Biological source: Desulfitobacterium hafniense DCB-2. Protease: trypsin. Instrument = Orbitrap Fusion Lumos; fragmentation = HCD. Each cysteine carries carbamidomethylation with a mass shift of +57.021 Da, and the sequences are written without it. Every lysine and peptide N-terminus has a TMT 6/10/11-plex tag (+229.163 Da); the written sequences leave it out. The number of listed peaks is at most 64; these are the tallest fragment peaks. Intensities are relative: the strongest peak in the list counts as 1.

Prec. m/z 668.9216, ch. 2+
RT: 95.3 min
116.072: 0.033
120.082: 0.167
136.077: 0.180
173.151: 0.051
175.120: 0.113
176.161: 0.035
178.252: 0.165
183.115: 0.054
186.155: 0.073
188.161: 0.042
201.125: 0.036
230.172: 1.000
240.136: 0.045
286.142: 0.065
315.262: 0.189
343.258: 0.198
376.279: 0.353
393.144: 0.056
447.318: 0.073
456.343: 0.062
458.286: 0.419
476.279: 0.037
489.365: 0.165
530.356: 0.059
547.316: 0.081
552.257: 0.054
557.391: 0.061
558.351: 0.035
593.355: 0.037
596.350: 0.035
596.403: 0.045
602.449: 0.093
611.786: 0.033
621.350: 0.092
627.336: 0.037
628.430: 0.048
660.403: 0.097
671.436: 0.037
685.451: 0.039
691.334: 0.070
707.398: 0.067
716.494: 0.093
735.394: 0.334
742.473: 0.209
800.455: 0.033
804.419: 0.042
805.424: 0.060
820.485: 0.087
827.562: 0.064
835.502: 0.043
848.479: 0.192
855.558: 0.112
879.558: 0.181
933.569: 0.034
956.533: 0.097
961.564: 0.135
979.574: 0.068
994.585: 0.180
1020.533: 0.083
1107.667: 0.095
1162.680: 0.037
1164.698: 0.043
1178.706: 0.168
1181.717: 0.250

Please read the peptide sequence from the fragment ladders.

For precursor m/z 668.9216 and charge 2+: neutral mass 1335.829 Da.

y series, C-terminal end first, starting from the mass of water plus a proton (19.018):
y1 376.279: +357.261 = K(+229.16)
y2 489.365: +113.086 = L/I
y3 602.449: +113.084 = L/I
y4 716.494: +114.045 = N
y5 879.558: +163.064 = Y
y6 994.585: +115.027 = D
Remainder from the last y ion to MH+: 342.25 = L/I with the terminal +229.16

b ions read from the N-terminal end; the starting point is a proton (1.007):
b1 343.258: +342.251 = L/I with the terminal +229.16
b2 458.286: +115.028 = D
b3 621.350: +163.064 = Y
b4 735.394: +114.044 = N
b5 848.479: +113.085 = L/I
b6 961.564: +113.085 = L/I
The whole peptide (MH+ - H2O) lies 357.26 above the last b ion, matching K(+229.16)

Spectrum assigned to IDYNLLK (calc. 1335.817 Da). Note that the steps do not separate L from I.

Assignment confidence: 99%
Annotation: 230.172 = intact tag, 458.286 = b2, 376.279 = y1, 735.394 = b4, 343.258 = b1, 848.479 = b5, 315.262 = a1, 879.558 = y5, 994.585 = y6, 136.077 = imm. Y, 489.365 = y2, 961.564 = b6, 660.403 = precursor-NH3++, 602.449 = y3, 716.494 = y4, 621.350 = b3, 820.485 = a5, 707.398 = a4, 393.144 = int(DYN), 593.355 = a3, 933.569 = a6